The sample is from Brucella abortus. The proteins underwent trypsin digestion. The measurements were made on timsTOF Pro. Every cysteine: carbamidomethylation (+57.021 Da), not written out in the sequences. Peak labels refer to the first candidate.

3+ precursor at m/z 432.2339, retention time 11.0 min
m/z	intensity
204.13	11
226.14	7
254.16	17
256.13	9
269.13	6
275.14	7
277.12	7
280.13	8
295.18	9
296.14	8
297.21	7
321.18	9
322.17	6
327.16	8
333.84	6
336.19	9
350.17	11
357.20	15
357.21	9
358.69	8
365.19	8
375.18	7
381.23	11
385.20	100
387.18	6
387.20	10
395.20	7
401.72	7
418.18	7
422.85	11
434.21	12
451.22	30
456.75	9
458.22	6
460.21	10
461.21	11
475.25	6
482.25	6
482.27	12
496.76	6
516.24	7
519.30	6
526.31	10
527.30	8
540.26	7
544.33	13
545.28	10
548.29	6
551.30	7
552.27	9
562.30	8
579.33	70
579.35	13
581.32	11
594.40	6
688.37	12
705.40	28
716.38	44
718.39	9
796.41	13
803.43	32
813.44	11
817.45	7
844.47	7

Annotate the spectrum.
m/z 254.16: b_2
m/z 277.12: internal FE
m/z 350.17: b_6-NH3(2+)
m/z 357.21: a_3
m/z 358.69: b_6(2+)
m/z 385.20: b_3
m/z 434.21: y_3-NH3
m/z 451.22: y_3
m/z 482.25: b_4
m/z 552.27: b_9-NH3(2+)
m/z 562.30: y_4-NH3
m/z 579.33: y_4
m/z 716.38: y_5
m/z 796.41: y_6-NH3
m/z 813.44: y_6
m/z 844.47: b_7

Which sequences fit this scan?
RPMPPHKFER
Estimated probability: 99%
Next best: none

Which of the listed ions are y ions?
y3, y4, y5 and y6.

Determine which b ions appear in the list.
b2, b3, b4, b6 and b7.